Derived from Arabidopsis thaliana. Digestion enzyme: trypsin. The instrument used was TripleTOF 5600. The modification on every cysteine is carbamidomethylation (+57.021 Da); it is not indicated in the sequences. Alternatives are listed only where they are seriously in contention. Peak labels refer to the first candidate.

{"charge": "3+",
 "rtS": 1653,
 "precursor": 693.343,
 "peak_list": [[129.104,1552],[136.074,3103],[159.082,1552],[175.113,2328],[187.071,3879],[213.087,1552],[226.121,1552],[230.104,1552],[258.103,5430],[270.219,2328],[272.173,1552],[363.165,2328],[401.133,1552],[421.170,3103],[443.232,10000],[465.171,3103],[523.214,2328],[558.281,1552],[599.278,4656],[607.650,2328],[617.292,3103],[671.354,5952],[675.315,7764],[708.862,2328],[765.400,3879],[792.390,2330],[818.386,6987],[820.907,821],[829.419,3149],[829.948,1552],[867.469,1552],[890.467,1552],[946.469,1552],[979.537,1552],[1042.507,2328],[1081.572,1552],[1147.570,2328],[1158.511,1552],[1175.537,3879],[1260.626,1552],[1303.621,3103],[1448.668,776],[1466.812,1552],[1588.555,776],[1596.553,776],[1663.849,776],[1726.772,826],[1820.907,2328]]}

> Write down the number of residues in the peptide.
Length: 18 residues.

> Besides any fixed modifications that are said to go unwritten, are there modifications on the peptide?
Yes, this peptide has oxidation on M12.

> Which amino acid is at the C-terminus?
R = arginine.

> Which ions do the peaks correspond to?
imm Y (136.074); b2 (187.071); b3 (258.103); y2 (272.173); internal-AYQ (363.165); b4 (421.170); y4 (443.232); y6 (671.354); y12^2 (708.862); y13^2 (765.400); y7 (818.386); y14-NH3^2 (820.907); y14^2 (829.419); y8-CH4SO (867.469); y16^2 (946.469); y9-H2O (1042.507); b10 (1147.570); y10-NH3 (1158.511); y10 (1175.537); b11 (1260.626); y11 (1303.621); y15 (1820.907)

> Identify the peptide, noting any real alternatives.
DAAYQIIKDELM[Oxidation]LDGNPR
Probability: 0.99

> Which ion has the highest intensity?
Peak at m/z 443.232, assigned y4: the last 4 residues (GNPR), charge 1+.

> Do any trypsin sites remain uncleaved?
1, on the C-terminal side of K8.